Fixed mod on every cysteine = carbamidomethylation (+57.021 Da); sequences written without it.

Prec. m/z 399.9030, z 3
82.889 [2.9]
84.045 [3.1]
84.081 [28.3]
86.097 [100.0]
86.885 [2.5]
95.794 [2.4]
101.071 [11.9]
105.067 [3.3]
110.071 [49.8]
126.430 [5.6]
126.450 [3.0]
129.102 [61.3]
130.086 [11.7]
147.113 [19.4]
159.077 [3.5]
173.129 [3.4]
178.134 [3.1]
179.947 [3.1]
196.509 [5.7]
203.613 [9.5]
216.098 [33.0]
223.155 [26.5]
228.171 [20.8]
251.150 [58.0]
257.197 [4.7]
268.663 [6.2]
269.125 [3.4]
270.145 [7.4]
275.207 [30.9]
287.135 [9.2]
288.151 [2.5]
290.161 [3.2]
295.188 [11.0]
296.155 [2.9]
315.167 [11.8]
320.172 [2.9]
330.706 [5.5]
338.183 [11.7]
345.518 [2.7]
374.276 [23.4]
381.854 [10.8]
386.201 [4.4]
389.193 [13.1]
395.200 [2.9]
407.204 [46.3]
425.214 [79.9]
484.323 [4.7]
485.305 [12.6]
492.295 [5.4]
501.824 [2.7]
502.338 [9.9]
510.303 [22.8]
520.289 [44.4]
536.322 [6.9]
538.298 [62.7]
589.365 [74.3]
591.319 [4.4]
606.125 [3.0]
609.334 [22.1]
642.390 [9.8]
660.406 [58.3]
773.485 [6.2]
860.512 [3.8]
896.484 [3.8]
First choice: HLSSLASQVKK
P(correct): 99%
PTMs: none
Elemental formula: C52H92N16O16
Theoretical neutral mass: 1196.6877 Da
Share of listed intensity explained: 90%
Assignments: Imm-L/I at 86.097, b4 at 425.214, y5 at 589.365, b5 at 538.298, y1-H2O at 129.102, y6 at 660.406, b2 at 251.150, Imm-H at 110.071, b4-H2O at 407.204, b5-H2O at 520.289, int. SQ at 216.098, y2 at 275.207, Imm-K-NH3 at 84.081, a2 at 223.155, y3 at 374.276, a5 at 510.303, b6 at 609.334, int. VK at 228.171, y1 at 147.113, y4-NH3 at 485.305, Imm-Q at 101.071, int. SQV at 315.167, y1-NH3 at 130.086, b3 at 338.183, y5(2+) at 295.188, y4 at 502.338, y6-H2O at 642.390, int. ASQ at 287.135, y7 at 773.485, y6(2+) at 330.706, y2-H2O at 257.197, y4-H2O at 484.323, b6-H2O at 591.319, int. ASQV at 386.201, y8 at 860.512, int. AS at 159.077, int. ASQ-H2O at 269.125, Imm-Q-NH3 at 84.045, b3-H2O at 320.172

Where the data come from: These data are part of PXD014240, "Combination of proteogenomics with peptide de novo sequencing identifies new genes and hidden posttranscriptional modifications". Source species: Sordaria macrospora. Recorded for this sample: strain: R19027 (wild type); genotype: wild type; genome: PRJNA391581; material: mycelium; time: 7 days; medium: BMM liquid medium; method: trypsin digestion, pH 8. Enzyme used for proteolysis: trypsin.